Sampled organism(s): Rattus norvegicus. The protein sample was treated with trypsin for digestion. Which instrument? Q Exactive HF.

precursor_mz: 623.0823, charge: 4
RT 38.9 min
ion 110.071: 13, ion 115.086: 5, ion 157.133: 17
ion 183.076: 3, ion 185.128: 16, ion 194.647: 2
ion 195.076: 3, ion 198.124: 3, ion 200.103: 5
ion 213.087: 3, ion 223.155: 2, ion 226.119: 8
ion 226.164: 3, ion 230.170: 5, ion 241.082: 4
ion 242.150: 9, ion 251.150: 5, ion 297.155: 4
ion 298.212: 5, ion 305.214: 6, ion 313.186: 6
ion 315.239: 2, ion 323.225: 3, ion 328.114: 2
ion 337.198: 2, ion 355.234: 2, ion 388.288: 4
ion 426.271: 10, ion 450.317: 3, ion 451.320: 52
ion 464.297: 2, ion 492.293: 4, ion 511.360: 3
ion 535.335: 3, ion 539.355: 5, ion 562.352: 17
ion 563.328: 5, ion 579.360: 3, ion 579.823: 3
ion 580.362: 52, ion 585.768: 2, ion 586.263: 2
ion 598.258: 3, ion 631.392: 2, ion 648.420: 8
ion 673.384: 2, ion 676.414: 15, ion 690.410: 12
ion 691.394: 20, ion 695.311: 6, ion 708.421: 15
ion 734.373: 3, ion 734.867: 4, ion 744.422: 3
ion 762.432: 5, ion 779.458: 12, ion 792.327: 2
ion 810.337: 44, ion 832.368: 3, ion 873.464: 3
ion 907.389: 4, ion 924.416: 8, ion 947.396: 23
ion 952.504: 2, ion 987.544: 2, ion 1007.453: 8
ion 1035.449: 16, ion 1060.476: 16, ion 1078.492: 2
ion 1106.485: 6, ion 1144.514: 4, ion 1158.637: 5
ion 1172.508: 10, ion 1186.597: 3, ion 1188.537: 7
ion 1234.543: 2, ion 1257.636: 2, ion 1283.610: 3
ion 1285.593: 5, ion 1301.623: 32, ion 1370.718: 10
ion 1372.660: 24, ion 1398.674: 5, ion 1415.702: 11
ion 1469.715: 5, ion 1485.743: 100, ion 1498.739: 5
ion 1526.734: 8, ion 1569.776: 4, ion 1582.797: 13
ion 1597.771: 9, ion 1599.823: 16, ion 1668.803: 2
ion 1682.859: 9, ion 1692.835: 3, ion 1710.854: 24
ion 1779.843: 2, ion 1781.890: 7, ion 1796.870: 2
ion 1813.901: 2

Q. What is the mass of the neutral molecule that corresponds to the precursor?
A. In daltons, 2488.300, from (m/z − 1.00728) × 4.

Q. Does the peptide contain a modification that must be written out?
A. The answer is yes: a TMTpro tag on K19.

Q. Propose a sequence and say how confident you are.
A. LALQLHPDRNPDDPQAQEK[TMTpro] (confidence 99%)

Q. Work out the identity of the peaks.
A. 110.07 is immonium H, 157.13 is a2, 185.13 is b2, 198.12 is internal PQ-CO, 200.10 is internal QA, 213.09 is internal PD, 223.16 is internal LH-CO, 226.12 is internal PQ, 226.16 is y1^2+, 242.15 is internal LQ, 251.15 is internal LH, 297.16 is internal PQA, 298.21 is b3, 305.21 is whole tag, 313.19 is internal ALQ, 328.11 is internal PDD, 355.23 is internal LQL, 426.27 is b4, 451.32 is y1, 492.29 is internal LQLH, 511.36 is a5, 539.36 is b5, 562.35 is y2-H2O, 579.82 is b10^2+, 580.36 is y2, 648.42 is a6, 676.41 is b6, 690.41 is y3-H2O, 691.39 is y3-NH3, 695.31 is internal PDRNPD, 708.42 is y3, 734.37 is b13-H2O^2+, 734.87 is b13-NH3^2+, 762.43 is y4-NH3, 779.46 is y4, 987.54 is y6-NH3, 1158.64 is b10, 1370.72 is b12, 1485.74 is b13, 1582.80 is b14, 1682.86 is a15, 1692.84 is b15-H2O, 1710.85 is b15, 1781.89 is b16, 1796.87 is y13-NH3, 1813.90 is y13